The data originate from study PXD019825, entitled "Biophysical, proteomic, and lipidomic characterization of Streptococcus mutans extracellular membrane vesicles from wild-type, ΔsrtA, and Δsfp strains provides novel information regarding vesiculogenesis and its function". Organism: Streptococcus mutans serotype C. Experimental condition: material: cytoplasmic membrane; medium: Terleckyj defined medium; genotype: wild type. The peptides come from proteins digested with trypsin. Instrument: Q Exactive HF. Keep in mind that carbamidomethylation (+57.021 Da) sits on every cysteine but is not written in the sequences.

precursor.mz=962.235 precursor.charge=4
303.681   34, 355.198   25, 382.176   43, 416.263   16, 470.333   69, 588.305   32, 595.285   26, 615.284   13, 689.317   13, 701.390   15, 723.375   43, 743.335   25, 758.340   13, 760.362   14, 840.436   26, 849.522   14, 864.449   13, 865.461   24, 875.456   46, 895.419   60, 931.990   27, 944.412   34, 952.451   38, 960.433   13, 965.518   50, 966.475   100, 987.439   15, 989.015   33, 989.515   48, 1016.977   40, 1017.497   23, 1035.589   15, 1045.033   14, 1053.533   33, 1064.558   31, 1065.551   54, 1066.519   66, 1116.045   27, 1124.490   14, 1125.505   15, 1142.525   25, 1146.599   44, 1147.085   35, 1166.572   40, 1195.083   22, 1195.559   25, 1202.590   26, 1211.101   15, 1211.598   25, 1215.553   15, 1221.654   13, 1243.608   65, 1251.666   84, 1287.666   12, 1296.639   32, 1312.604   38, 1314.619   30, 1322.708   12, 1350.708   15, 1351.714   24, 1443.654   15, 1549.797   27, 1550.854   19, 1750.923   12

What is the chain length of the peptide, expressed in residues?
It contains 34 residues.

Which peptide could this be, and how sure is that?
YAFVNYADPTLGIEWENLAEAQVSEADKNHPLLK
Conf.: very high

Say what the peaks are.
b3+ 382.176
y4+ 470.333
b5+ 595.285
b6+ 758.340
y7+ 849.522
y23+++ 864.449
y16++ 875.456
y17++ 931.990
b8+ 944.412
y18++ 989.015
y18++ iso1 989.515
y9+ 1035.589
y19-NH3++ 1045.033
y19++ 1053.533
b10-H2O+ 1124.490
b10-NH3+ 1125.505
b10+ 1142.525
y20++ 1146.599
y21-NH3++ 1202.590
y21++ 1211.101
y21++ iso1 1211.598
y11+ 1251.666
y23-NH3++ 1287.666
b12+ 1312.604

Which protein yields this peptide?
dTDP-4-keto-L-rhamnose reductase (rmlC, P95779), residues 155 to 188.

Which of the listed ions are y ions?
y4, y7, y9, y11, y16, y17, y18, y19, y20, y21 and y23.

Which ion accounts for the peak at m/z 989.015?
m/z: 989.015 | Ion: y18++ | Description: the last 18 residues (NLAEAQVSEADKNHPLLK), charge 2+